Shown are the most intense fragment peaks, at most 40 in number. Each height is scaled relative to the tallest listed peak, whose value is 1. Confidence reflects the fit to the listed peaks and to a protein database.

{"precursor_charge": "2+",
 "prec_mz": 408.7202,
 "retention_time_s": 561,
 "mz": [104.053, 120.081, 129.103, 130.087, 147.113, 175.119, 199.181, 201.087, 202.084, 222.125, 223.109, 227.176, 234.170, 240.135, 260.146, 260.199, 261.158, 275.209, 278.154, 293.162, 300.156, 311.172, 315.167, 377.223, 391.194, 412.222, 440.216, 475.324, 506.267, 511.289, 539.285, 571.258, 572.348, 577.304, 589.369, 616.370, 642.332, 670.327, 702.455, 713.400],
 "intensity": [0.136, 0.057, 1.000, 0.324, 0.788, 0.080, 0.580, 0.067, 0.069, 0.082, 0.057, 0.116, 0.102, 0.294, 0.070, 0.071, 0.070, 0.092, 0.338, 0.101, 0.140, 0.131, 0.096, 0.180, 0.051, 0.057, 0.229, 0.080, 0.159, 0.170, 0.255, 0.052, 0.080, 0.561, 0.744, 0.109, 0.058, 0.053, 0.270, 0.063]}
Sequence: [Gln->pyro-Glu]-QKAEVMK
Conf.: 0.99
Modifications: cyclisation to pyroglutamate on the N-terminus | Elemental formula: C35H61N9O11S | Calculated monoisotopic mass: 815.4211 Da | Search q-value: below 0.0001 | From protein: Peptidoglycan-associated lipoprotein (pal, Q726K3) | Measured neutral mass: 815.426 Da | Stretches of unproven order: Q1-K2
Identified fragments: imm M 104.053; y1-H2O 129.103; y1-NH3 130.087; y1 147.113; internal-AE 201.087; b2-H2O 222.125; b2-NH3 223.109; b2 240.135; y2-H2O 260.146; y2 278.154; b3-H2O 293.162; internal-AEV 300.156; b3 311.172; y3 377.223; a4 412.222; b4 440.216; y4 506.267; a5 511.289; b5 539.285; y5 577.304; a6 642.332; b6 670.327

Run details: The study's record names Nitratidesulfovibrio vulgaris str. Hildenborough and Methanococcus maripaludis S2. The sample: material: whole cells; medium: CCMA medium, anaerobic, 37 °C; time: stationary phase. Proteins were digested with trypsin. Peptides were fragmented with HCD and the spectra were recorded on Orbitrap Exploris 480.